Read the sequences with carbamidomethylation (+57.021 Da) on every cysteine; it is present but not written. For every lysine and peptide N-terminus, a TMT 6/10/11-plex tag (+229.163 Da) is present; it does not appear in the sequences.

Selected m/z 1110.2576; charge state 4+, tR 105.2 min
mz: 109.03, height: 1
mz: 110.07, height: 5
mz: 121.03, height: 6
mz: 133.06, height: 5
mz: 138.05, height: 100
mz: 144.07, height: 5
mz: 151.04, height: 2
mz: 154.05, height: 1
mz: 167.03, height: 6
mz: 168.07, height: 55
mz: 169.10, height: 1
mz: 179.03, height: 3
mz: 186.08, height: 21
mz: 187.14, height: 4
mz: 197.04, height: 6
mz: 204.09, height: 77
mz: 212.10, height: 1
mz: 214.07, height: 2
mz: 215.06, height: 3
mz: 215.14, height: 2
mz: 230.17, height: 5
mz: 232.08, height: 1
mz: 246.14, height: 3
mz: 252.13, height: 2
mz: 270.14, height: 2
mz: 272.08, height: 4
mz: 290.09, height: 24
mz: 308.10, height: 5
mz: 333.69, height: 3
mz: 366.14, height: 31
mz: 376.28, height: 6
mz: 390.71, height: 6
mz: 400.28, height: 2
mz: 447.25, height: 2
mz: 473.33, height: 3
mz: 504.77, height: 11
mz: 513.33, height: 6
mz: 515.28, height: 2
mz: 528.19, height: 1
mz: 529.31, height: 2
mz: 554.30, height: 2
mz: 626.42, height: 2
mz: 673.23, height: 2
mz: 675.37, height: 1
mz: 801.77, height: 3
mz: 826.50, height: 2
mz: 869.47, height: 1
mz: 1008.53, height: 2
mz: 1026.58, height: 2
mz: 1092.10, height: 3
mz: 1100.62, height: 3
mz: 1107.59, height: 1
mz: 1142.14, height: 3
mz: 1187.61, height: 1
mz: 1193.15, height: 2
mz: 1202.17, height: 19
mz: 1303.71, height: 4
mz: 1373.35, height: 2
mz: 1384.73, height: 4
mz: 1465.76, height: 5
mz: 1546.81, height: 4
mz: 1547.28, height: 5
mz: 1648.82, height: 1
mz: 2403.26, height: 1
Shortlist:
- GLGFN(HexNAc4Hex5NeuGc2)LTELAEAEIHK at M+1 - strong
Modifications: an N-glycan of composition HexNAc4Hex5NeuGc2 on N5
Molecular formula: C178[13C]8H300N28[15N]2O92
Calculated monoisotopic mass: 4435.9928 Da
Share of listed intensity explained: 79%
Order not fixed by the main ion series: G1-L2, G3-L9, A10-E11, A12-E13
Fragment assignments:
immonium H: 110.07
oxonium HexNAc fragment: 138.05
oxonium HexNAc fragment: 144.07
oxonium HexNAc-2H2O: 168.07
oxonium HexNAc-H2O: 186.08
internal LT-CO: 187.14
oxonium HexNAc: 204.09
internal LT: 215.14
cleaved tag: 230.17
oxonium NeuGc-H2O: 290.09
oxonium NeuGc: 308.10
oxonium HexHexNAc: 366.14
y1: 376.28
b2: 400.28
y2: 513.33
oxonium Hex2HexNAc: 528.19
y3: 626.42
Y1+++: 801.77
y5: 826.50
Y2+++: 869.47
y7: 1026.58
Y0++: 1100.62
Y1++: 1202.17
Y2++: 1303.71
Y3++: 1384.73
Y4++: 1465.76

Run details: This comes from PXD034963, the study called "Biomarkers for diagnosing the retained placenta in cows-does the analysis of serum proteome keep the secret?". Material from Bos taurus was analysed. Conditions of this sample: material: serum; time: 12-24 h after calving; mixed groups: retained placenta and physiologic puerperium samples plus pooled internal standard. Proteins were proteolysed with trypsin. Instrument for these spectra: Q Exactive.